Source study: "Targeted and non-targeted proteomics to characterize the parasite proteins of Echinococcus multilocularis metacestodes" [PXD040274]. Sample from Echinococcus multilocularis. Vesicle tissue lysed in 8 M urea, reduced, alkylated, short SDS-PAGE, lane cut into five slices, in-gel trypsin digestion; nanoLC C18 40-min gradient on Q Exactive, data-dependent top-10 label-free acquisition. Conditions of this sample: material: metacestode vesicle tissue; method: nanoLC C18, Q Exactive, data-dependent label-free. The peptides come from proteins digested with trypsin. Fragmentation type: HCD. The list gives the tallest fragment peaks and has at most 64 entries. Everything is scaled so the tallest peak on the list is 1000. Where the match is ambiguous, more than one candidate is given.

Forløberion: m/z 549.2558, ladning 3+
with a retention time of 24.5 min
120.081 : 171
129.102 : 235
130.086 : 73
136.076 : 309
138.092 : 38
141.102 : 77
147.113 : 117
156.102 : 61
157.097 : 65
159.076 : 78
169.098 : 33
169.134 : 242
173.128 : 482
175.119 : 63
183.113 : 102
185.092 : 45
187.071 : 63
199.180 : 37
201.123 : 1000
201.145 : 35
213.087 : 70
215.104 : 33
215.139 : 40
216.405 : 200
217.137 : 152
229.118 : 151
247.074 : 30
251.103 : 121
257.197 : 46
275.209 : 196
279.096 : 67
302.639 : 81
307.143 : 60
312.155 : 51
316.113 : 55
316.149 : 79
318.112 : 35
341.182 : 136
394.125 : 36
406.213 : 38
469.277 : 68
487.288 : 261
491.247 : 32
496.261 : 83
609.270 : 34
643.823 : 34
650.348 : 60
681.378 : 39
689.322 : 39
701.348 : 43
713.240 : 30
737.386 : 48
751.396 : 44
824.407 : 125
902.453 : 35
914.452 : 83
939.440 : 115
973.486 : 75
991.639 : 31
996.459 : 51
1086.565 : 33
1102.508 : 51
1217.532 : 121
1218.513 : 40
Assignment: DLTVDYDSSYPDKK
Assignment confidence: 99%
Mods: none
Chemical formula: C72H108N16O28
Theoretical neutral mass: 1644.7519 Da
Error: -3.8 ppm
Intensity explained: 57%
Bonds covered: 10 of 13
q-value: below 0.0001
Taxon: Echinococcus multilocularis
Neutral mass: 1644.746 Da
Explained peaks: y1 = 147.11 | y2 = 275.21 | y4 = 487.29 | y5 = 650.35 | y6 = 737.39 | y7 = 824.41 | y8 = 939.44 | y9 = 1102.51 | y10 = 1217.53 | y10^2+ = 609.27 | b2 = 229.12 | y1-H2O = 129.10 | y1-NH3 = 130.09 | y2-H2O = 257.20 | y4-H2O = 469.28 | b3-H2O = 312.16 | b6-H2O = 689.32 | a2 = 201.12 | internal PD-CO = 185.09 | internal PD = 213.09 | internal VD = 215.10 | internal LT = 215.14 | internal SY = 251.10 | internal DY = 279.10 | internal TVD = 316.15 | internal PDK = 341.18 | internal DYD = 394.13 | Imm-Y = 136.08